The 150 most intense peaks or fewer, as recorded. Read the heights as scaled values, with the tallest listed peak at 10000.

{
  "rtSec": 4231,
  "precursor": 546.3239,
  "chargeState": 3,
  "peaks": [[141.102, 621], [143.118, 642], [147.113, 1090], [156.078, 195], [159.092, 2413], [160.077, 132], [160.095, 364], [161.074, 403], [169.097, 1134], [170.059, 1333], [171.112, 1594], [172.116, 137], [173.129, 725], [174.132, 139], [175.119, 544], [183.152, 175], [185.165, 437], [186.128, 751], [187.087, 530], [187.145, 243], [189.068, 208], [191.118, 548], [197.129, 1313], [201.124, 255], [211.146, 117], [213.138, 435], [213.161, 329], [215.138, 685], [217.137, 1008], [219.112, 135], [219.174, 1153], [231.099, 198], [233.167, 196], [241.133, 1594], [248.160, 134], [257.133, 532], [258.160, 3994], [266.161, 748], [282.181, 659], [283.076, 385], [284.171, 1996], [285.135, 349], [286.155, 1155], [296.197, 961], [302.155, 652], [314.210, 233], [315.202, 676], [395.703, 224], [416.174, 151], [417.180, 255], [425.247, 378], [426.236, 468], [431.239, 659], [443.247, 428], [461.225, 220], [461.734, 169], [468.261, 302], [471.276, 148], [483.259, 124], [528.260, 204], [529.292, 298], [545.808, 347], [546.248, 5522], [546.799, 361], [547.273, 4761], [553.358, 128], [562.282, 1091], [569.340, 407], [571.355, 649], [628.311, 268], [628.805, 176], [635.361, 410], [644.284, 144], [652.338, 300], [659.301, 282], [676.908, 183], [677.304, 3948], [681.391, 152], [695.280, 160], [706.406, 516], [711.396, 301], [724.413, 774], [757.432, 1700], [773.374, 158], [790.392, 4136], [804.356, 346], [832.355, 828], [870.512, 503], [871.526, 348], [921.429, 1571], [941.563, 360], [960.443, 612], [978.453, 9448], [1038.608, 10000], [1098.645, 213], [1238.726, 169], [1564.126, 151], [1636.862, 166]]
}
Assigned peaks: 1038.608 = y9, 258.160 = a2, 159.092 = W immonium, 757.432 = y6, 286.155 = b2, 147.113 = y1, 296.197 = int(VIT-H2O), 724.413 = int(PAIWKQ), 315.202 = y3, 282.181 = int(PAI), 571.355 = y5, 870.512 = y7, 426.236 = y4-NH3, 569.340 = y10(2+), 425.247 = y4-H2O, 160.095 = W immonium iso1, 941.563 = y8, 468.261 = int(PAIW), 201.124 = y2-NH3, 314.210 = int(VIT), 1238.726 = y11, 471.276 = y8(2+)
Candidates, best first:
1) WVITVPAIWKQPAK | possible
2) WVLTVPAIWKQPAK | possible
Mass alone cannot separate the I and L versions.
Measured neutral mass: 1635.950 Da

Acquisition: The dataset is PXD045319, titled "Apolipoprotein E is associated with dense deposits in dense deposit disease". The sample analysed here came from Homo sapiens. Proteins were digested with trypsin.